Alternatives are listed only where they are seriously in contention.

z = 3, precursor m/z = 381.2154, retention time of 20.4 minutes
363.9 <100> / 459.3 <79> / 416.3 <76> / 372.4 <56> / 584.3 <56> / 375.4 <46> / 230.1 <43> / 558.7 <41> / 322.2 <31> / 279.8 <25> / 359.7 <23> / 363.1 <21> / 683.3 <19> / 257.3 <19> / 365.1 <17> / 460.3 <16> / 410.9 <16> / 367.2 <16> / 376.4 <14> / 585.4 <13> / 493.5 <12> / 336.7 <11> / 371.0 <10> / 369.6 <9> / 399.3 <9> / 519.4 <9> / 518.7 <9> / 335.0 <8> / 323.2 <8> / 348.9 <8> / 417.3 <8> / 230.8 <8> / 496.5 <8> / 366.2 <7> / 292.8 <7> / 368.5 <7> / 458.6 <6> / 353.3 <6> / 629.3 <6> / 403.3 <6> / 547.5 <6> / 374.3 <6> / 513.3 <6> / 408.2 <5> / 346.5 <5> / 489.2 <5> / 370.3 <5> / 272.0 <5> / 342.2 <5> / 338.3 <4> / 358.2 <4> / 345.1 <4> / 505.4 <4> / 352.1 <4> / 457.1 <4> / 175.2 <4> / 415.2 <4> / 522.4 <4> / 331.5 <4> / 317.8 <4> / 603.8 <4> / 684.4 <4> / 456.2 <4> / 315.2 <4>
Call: [TMT6plex]-GEPAVHFR
Confidence: 0.99
Chemical formula: C49[13C]4H81N14[15N]O13; Monoisotopic mass: 1140.6243 Da; Precursor error: +0.1 ppm; Matched intensity: 58%; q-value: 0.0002; Observed mass: 1140.624 Da
Fragment matches: y1 = 175.2, y3^2+ = 230.1, b3^2+ = 257.3, y4^2+ = 279.8, y5^2+ = 315.2, y2 = 322.2, b5^2+ = 342.2, y6^2+ = 363.9, precursor-H2O^3+ = 375.4, b6^2+ = 410.9, b2 = 416.3, b2 isotope = 417.3, y3 = 459.3, y3 isotope = 460.3, b3 = 513.3, b4 = 584.3, b4 isotope = 585.4, y5 = 629.3, b5 = 683.3, b5 isotope = 684.4

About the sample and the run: Species: Homo sapiens. Experimental condition: run type: fraction series; material: hiPSC-derived pancreatic endocrine cells and adult pancreatic islets (mixed in TMT pool); extract: basic pH reversed-phase peptide fraction. Proteins were digested with trypsin. The peptide ions were fragmented by CID; the mass spectrometer was Orbitrap Fusion. Fragment tolerance: 0.5 m/z.